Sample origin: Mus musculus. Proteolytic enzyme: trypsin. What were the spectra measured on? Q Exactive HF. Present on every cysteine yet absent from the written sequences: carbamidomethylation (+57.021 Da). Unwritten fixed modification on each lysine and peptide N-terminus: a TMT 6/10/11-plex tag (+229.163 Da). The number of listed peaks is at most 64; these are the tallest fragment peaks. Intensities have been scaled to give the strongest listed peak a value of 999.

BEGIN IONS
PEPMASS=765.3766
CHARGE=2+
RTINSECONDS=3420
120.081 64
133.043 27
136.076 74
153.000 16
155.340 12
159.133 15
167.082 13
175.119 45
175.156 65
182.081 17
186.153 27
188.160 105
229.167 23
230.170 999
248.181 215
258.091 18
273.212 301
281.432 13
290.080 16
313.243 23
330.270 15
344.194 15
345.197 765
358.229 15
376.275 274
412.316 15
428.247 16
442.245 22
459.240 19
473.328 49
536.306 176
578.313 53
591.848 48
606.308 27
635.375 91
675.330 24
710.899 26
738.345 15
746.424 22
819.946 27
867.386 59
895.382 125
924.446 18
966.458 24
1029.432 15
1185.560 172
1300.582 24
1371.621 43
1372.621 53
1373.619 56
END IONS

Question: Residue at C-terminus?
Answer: K = lysine.

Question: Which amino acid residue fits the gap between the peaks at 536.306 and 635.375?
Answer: The two peaks differ by 99.069; this matches valine (V), residue mass 99.068.

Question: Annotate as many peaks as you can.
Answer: y1 +K at 376.275 | y2 +C at 536.306 | y3 +V at 635.375 | y5 +CE at 924.446 | y8 +GGF at 1185.560 | b1 +N(+0.98) at 345.197 | b3 +GG at 459.240 | b4 +F at 606.308 | b6 +CE at 895.382 | a4 at 578.313 | a6 at 867.386 | F immonium at 120.081 | C(cam) immonium at 133.043 | tag ion at 230.170

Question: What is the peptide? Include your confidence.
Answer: N(+0.98)GGFCEVCK (confidence 99%)

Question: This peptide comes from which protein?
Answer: Prosaposin (Psap, Q61207), residues 438 to 446.

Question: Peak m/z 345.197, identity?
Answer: The signal at m/z 345.197 corresponds to b1, namely the first residue (N), charge 1+.